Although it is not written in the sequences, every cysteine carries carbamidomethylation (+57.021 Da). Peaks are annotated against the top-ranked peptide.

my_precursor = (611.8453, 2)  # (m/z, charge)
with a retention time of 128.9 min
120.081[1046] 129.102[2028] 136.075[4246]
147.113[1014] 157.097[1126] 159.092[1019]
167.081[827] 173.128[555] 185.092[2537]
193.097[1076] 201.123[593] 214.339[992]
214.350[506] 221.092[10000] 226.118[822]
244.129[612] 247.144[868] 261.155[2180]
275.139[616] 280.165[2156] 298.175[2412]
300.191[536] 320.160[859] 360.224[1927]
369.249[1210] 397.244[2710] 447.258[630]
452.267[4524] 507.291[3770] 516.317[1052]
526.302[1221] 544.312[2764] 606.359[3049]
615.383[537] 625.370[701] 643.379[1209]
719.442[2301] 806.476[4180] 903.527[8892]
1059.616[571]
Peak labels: 120.081 = imm(F) | 129.102 = y1-H2O | 136.075 = imm(Y) | 147.113 = y1 | 157.097 = internal GV | 167.081 = internal PS-H2O | 173.128 = internal SL-CO | 185.092 = internal PS | 193.097 = a2 | 201.123 = internal SL | 221.092 = b2 | 244.129 = y2-NH3 | 247.144 = internal VF | 261.155 = y2 | 280.165 = internal PSL-H2O | 298.175 = internal PSL | 300.191 = internal SLV | 320.160 = b3 | 360.224 = y3 | 397.244 = internal VPSL | 447.258 = internal SLVF | 452.267 = y8(2+) | 507.291 = y4 | 544.312 = internal PSLVF | 606.359 = y5 | 643.379 = internal PSLVFV | 719.442 = y6 | 806.476 = y7 | 903.527 = y8 | 1059.616 = y10
Assignment: YGVPSLVFVNK (confidence 50%); YGVPSIVFVNK (confidence 50%)
Measured neutral mass: 1221.676 Da

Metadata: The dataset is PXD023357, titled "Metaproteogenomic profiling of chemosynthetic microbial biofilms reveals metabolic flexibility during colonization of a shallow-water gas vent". Metaproteogenomic study of filamentous chemosynthetic microbial biofilms at a shallow-water CO2/H2S gas vent, comparing a young biofilm (grown 4 days on glass slides) with an established filament community on rocks. One sample of each stage was analysed by label-free metaproteomics, with metagenomes used for protein identification. Experimental condition: organism: microbial mat metagenome (Epsilon- and Gammaproteobacteria); material: filamentous microbial biofilm; setting: shallow-water marine gas vent, about 3 m depth; extract: total protein, Laemmli buffer and urea, in-gel trypsin digest; method: label-free nanoLC-MS/MS, C18, Q Exactive HF, data-dependent acquisition. The digest was prepared with trypsin.